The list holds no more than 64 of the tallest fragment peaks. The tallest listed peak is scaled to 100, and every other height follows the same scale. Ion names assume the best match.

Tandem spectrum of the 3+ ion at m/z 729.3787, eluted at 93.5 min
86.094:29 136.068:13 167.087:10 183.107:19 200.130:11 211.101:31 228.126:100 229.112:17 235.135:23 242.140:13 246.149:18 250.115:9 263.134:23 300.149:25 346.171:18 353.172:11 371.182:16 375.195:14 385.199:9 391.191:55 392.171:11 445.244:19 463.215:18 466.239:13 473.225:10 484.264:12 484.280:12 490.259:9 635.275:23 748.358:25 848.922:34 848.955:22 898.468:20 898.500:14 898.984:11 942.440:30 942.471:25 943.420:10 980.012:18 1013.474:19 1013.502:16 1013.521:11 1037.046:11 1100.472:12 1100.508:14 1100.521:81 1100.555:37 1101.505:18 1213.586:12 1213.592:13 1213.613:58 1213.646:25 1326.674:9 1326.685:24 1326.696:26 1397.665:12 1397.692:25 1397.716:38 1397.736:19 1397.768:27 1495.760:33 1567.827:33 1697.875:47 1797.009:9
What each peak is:
- 246.149: y2
- 375.195: y3
- 635.275: y5
- 748.358: y6
- 942.440: y7
- 1013.474: y8
- 1100.521: y9
- 1213.592: y10
- 1326.685: y11
- 1397.716: y12
- 1567.827: y14
- 848.922: y15++
- 898.468: y16++
- 980.012: y17++
- 1037.046: y18++
- 228.126: b2
- 391.191: b3
- 490.259: b4
- 463.215: y7-NH3++
- 211.101: b2-NH3
- 473.225: b4-NH3
- 200.130: a2
- 263.134: int(YV)
- 300.149: int(VEA)
- 466.239: int(ISAH[Carbamidomethyl])
- 86.094: immonium L/I
- 898.984: y16++ M+1
Best match: LNYVEAVALISAH[Carbamidomethyl]IMEEAR
Confidence in the match: 90%
Runners-up: -
Theoretical neutral mass: 2185.1201 Da; Error: -2.7 ppm; Matched intensity: 52%; Backbone bonds with an ion: 15 of 18; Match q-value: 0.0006; Source protein: Urease subunit alpha (ureA, P14916); Organism: Helicobacter pylori; Observed mass: 2185.114 Da; Residues the ladder does not order: A6-V7, M15-E16, A18-R19

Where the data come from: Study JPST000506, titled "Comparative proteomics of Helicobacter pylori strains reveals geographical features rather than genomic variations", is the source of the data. Sample details: organism: Helicobacter pylori. The peptides come from proteins digested with trypsin.